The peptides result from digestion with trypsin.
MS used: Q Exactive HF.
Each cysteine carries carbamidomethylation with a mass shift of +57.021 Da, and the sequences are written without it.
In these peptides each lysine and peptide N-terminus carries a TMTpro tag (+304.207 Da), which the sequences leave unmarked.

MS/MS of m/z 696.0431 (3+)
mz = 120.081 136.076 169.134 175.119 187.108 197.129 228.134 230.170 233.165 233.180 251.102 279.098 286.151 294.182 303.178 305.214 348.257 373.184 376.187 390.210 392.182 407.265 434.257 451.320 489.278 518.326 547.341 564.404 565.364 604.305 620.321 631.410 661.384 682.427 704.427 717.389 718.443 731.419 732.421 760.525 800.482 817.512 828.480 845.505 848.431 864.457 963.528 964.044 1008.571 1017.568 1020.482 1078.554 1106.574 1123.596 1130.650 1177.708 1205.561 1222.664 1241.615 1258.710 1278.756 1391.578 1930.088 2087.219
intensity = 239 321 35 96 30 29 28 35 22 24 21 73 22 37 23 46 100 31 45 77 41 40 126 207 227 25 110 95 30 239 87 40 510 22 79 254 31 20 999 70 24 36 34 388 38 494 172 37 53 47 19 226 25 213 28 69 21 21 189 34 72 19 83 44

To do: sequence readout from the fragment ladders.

From precursor m/z 696.0431 and charge 3+, the neutral mass comes to 2085.107 Da.

y ions, from the C-terminus, starting at water plus a proton (19.018):
y1 175.119: +156.101 = R
y2 303.178: +128.059 = Q
y3 390.210: +87.032 = S
y4 489.278: +99.068 = V
y5 604.305: +115.027 = D
y6 717.389: +113.084 = L/I
y7 864.457: +147.068 = F
y8 963.528: +99.071 = V
y9 1078.554: +115.026 = D
y10 1241.615: +163.061 = Y
What remains between the final y ion and the whole peptide (MH+)? 844.50 = a gap, left open

The b ladder begins at 1.007 (a proton) and is read from the N-terminus:
b1 434.257: +433.250 = E with the terminal +304.21
b2 547.341: +113.084 = L/I
b3 661.384: +114.043 = N
b4 732.421: +71.037 = A
b5 845.505: +113.084 = L/I
b6 1008.571: +163.066 = Y
b7 1123.596: +115.025 = D
b8 1222.664: +99.068 = V

ELNALYDVFLDVSQR, calculated mass 2085.107 Da, is the peptide that was matched. The steps do not tell L from I, so the letters chosen there are not shown by the ladders.

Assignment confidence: secure
Fragment annotation: Imm-F (120.081), Imm-Y (136.076), y1 (175.119), internal VS (187.108), internal LN (228.134), internal YD-CO (251.102), internal YD (279.098), y2-NH3 (286.151), y2 (303.178), intact tag (305.214), y3-NH3 (373.184), internal FLD (376.187), y3 (390.210), internal LYD (392.182), b1 (434.257), y4 (489.278), b2 (547.341), y5 (604.305), b3 (661.384), a4 (704.427), y6 (717.389), b4 (732.421), a5 (817.512), b5-NH3 (828.480), b5 (845.505), y7 (864.457), y8 (963.528), b6 (1008.571), y9 (1078.554), b7-NH3 (1106.574), b7 (1123.596), b8 (1222.664), y10 (1241.615)